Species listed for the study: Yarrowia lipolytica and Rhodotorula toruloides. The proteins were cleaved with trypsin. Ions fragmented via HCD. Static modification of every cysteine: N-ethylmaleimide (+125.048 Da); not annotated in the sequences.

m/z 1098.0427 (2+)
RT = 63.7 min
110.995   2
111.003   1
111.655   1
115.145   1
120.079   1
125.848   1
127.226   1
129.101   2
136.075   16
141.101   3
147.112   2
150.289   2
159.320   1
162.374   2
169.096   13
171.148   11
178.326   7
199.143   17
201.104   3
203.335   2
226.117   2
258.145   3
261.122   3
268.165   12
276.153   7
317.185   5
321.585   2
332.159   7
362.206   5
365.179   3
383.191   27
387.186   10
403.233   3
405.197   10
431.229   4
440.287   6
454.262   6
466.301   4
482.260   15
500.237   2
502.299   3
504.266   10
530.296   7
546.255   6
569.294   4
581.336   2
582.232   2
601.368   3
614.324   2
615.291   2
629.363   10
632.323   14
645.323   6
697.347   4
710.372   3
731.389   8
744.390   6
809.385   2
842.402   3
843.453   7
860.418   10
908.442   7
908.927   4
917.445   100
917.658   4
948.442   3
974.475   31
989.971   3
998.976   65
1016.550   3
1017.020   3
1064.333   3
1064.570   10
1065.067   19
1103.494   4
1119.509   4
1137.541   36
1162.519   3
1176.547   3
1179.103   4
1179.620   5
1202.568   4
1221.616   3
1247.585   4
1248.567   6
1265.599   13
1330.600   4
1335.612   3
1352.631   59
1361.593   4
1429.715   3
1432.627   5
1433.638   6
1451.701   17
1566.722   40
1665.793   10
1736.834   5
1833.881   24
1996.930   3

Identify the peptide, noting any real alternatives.
VVYPAVDVSQYGGEVQVEEK (prob. 0.99)

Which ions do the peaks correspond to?
y8	917.445
y18^2	998.976
y12	1352.631
y14	1566.722
y10	1137.541
y9	974.475
internal PAVD	383.191
y17	1833.881
b2	199.143
y13	1451.701
immonium Y	136.075
internal PAVDV	482.260
y5	632.323
y11	1265.599
internal PA	169.096
internal PAV	268.165
a2	171.148
y3	405.197
y15	1665.793
b6	629.363
y4	504.266
y3-18	387.186
y6	731.389
b5	530.296
y17-18^2	908.442
y2	276.153
b8	843.453
internal YPA	332.159
b7	744.390
y11-17	1248.567
b3	362.206
y16	1736.834
internal VYPA	431.229
internal PAVDVS	569.294
y17-17^2	908.927
y11-18	1247.585
y18	1996.930
y18-18^2	989.971
internal PA-28	141.101
internal YP	261.122
y2-18	258.145
b11	1221.616
y12-17	1335.612
a5	502.299
a6	601.368
y1-18	129.101
y1	147.112
y5-17	615.291

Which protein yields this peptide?
Alpha-1,3/1,6-mannosyltransferase ALG2 (AAT19DRAFT_10095, A0A2S9ZZR1, Rhodotorula toruloides), residues 278 to 297 (other genes whose proteins hold it: 1).

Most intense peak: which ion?
Assignment for m/z 917.445: y8, i.e. the last 8 residues (GEVQVEEK), charge 1+.